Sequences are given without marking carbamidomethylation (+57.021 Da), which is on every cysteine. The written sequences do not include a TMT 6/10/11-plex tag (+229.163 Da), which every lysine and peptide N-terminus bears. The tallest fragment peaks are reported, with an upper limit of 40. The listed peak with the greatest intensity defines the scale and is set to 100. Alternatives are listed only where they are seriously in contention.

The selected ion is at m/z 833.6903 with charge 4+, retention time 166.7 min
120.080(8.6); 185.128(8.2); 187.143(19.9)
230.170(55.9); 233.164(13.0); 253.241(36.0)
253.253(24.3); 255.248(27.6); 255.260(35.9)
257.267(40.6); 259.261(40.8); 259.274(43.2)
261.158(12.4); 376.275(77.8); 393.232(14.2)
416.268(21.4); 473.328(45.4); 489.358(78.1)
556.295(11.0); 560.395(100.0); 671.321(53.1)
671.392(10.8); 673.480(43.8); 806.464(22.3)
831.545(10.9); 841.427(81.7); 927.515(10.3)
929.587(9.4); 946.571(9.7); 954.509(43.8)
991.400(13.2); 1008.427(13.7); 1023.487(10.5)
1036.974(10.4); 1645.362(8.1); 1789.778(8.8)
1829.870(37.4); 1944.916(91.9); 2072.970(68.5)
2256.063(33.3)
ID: YYDLGLPYRDQTDDQVTIDSALAIK (confidence 99%)
Mass error: -2.1 ppm; Explained intensity: 63%; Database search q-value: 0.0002; Residues whose order the peaks leave open: L4-G5, P7-D13, V16-I18, S20-A21
Peak labels:
m/z 185.13: int AL
m/z 230.17: whole tag
m/z 376.28: y1
m/z 393.23: b1
m/z 489.36: y2
m/z 556.30: b2
m/z 560.40: y3
m/z 671.32: b3
m/z 673.48: y4
m/z 831.55: y6
m/z 841.43: b5
m/z 946.57: y7
m/z 954.51: b6
m/z 1829.87: b13
m/z 1944.92: b14
m/z 2072.97: b15
m/z 2256.06: b17-17

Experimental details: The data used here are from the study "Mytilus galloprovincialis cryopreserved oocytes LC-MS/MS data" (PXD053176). Species sampled: Mytilus galloprovincialis. The sample: material: oocytes; multiplexed conditions: seawater control, DMSO 1.5 M, ethylene glycol 1.5 M, each cryoprotectant with flash freezing or monitored slow freezing; fraction: 5. Digestion protease: trypsin. The instrument in this experiment was LTQ Orbitrap Elite.